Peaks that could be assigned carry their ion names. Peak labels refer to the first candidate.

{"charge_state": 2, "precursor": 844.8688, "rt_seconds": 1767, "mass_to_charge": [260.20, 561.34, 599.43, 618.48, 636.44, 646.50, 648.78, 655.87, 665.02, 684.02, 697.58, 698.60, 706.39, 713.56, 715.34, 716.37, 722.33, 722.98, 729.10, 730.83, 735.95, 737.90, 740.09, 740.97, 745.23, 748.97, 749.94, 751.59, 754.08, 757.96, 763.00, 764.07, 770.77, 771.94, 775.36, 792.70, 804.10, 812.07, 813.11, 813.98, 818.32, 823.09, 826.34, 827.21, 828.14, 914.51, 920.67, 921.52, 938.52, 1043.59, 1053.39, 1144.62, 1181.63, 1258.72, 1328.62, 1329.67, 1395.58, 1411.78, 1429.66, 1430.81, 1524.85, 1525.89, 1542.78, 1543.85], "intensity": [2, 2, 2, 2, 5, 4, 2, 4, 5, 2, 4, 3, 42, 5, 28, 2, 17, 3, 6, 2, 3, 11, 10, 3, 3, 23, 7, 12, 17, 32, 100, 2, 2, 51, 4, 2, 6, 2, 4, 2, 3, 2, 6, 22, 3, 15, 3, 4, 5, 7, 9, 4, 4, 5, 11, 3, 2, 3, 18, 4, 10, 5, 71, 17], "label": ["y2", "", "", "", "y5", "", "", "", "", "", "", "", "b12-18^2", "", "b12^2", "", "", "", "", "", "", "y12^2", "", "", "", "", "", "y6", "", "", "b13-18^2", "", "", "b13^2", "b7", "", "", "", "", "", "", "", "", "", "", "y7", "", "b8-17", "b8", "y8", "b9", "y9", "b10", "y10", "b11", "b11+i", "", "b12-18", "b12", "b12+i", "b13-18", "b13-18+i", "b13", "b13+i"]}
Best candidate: DVSENTEYDKM[+15.9949]TIQ
Confidence: high
Chemical formula: C69H109N17O30S | Theoretical neutral mass: 1687.7247 Da | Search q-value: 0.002 | Neutral mass: 1687.723 Da

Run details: Proteolytic enzyme: trypsin. Mass spectrometer LTQ Orbitrap Velos, fragmentation CID. Fragment masses are of low resolution, good to about 0.5 m/z.